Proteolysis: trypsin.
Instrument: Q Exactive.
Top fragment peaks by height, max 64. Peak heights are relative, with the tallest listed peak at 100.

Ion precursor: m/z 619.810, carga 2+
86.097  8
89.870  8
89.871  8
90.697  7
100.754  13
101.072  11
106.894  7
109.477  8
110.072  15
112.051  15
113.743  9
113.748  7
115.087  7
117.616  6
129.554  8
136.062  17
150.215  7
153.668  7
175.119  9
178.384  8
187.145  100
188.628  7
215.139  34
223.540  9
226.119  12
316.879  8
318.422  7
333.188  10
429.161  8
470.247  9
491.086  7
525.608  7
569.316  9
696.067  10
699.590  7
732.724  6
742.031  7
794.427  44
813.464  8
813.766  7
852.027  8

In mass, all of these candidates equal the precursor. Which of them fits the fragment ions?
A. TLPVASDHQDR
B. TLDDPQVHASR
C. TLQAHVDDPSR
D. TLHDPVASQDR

B

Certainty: 99%
Assigned peaks: 187.15 -> a2, 794.43 -> y7, 215.14 -> b2, 110.07 -> immonium H, 226.12 -> internal-PQ, 101.07 -> immonium Q, 333.19 -> y3, 470.25 -> y4, 175.12 -> y1, 569.32 -> y5, 86.10 -> immonium L/I